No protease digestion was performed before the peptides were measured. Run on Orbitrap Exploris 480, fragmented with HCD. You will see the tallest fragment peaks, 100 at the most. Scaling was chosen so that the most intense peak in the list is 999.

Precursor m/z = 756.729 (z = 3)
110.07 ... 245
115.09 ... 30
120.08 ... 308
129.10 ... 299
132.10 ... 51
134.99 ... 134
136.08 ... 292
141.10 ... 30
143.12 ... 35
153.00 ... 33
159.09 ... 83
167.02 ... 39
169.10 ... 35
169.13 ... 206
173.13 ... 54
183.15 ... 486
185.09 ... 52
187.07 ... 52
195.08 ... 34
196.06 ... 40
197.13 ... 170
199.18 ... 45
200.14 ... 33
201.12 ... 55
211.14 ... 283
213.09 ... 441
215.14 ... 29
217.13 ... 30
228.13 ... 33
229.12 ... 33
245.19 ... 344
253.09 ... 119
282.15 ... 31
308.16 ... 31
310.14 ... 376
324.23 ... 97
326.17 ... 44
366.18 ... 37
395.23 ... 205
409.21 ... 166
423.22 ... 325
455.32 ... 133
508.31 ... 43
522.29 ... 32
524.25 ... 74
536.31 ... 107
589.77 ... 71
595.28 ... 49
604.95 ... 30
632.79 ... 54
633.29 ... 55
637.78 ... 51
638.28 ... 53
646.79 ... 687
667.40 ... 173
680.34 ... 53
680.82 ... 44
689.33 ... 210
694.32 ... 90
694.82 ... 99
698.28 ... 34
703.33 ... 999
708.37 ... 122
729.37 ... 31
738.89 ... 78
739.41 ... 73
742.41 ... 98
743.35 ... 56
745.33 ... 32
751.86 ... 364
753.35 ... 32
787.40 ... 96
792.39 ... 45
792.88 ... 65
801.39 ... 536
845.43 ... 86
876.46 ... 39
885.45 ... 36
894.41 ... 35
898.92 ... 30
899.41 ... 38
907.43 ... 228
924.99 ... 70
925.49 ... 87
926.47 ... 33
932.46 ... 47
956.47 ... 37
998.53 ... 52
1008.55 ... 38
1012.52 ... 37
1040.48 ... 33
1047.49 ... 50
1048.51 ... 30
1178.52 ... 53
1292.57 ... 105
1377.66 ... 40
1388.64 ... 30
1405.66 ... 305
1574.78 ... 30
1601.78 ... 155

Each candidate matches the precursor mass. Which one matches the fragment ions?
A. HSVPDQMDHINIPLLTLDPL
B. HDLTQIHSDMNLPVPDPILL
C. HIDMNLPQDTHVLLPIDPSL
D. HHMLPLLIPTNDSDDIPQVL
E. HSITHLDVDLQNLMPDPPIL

Candidate B.

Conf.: secure, 99%
Fragment matches: 132.10 [y(1) +L], 245.19 [y(2) +L], 455.32 [y(4) +PI], 667.40 [y(6) +PD], 1008.55 [y(18)^2], 253.09 [b(2) +HD], 366.18 [b(3) +L], 595.28 [b(5) +TQ], 708.37 [b(6) +I], 845.43 [b(7) +H], 932.46 [b(8) +S], 1047.49 [b(9) +D], 524.25 [b(9)^2], 1178.52 [b(10) +M], 589.77 [b(10)^2], 1292.57 [b(11) +N], 646.79 [b(11)^2], 1405.66 [b(12) +L], 703.33 [b(12)^2], 751.86 [b(13)^2 +P], 1601.78 [b(14) +V], 801.39 [b(14)^2], 907.43 [b(16)^2 +PD], 637.78 [b(11)-H2O^2], 1388.64 [b(12)-NH3], 694.32 [b(12)-H2O^2], 694.82 [b(12)-NH3^2], 792.39 [b(14)-H2O^2], 792.88 [b(14)-NH3^2], 898.92 [b(16)-NH3^2], 1377.66 [a(12)], 169.13 [int(PV-CO)], 183.15 [int(LP-CO)], 185.09 [int(PD-CO)], 197.13 [int(PV)], 200.14 [int(NL-CO)], 201.12 [int(DL-CO)], 211.14 [int(LP)], 213.09 [int(PD)], 215.14 [int(LT)], 228.13 [int(NL)], 229.12 [int(DL)], 310.14 [int(PDP)], 324.23 [int(PIL)], 326.17 [int(DPI)], 409.21 [int(PVPD)], 423.22 [int(PDPI)], 536.31 [int(PDPIL)], 110.07 [H immonium], 638.28 [b(11)-H2O^2 isotope]